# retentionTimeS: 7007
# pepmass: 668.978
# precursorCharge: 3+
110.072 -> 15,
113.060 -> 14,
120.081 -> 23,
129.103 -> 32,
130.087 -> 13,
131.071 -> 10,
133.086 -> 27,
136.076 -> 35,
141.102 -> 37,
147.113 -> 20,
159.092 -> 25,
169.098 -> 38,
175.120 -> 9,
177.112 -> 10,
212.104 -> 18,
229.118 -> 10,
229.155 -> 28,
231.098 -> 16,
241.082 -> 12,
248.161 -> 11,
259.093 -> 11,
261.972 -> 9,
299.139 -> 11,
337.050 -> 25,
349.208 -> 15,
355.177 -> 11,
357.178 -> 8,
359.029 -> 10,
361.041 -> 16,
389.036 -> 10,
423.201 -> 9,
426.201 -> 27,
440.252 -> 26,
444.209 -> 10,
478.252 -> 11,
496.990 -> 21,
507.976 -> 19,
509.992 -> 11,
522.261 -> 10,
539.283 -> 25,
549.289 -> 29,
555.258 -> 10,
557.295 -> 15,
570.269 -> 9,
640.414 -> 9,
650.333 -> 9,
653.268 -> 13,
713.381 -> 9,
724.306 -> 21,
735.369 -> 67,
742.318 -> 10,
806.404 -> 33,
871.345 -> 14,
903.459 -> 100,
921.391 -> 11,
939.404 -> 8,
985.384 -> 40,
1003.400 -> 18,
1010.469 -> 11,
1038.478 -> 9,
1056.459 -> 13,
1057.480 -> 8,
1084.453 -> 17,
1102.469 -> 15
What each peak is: y1 (147.113), y2 (248.161), y3 (349.208), y4 (478.252), y5 (549.289), y6 (735.369), y7 (806.404), y8 (903.459), b2 (259.093), b6 (742.318), b9 (1003.400), b10 (1102.469), y1-H2O (129.103), y1-NH3 (130.087), b2-H2O (241.082), b5-H2O (653.268), b6-H2O (724.306), b7-H2O (871.345), b9-CH4SO (939.404), b9-H2O (985.384), b10-H2O (1084.453), b17-NH3²⁺ (921.391), a2 (231.098), int. PA-CO (141.102), int. PA (169.098), int. PAW (355.177), int. PAWAE (555.258), imm. H (110.072), imm. F (120.081), imm. W (159.092)
Ranking:
1) EEFQHAM(+15.99)GGVPAWAETTK 0.99
Elemental formula: C88H129N23O29S | Bonds covered: 11 of 17 | Species: Homo sapiens | Measured neutral mass: 2003.912 Da | Residues the ladder does not order: F3-A6, M7-G9

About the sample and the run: Species sampled: Homo sapiens. Experimental condition: strain: HEK293T; material: cells; method: Q Exactive, data-dependent MS/MS. Enzyme: trypsin. Peptide fragmentation: HCD.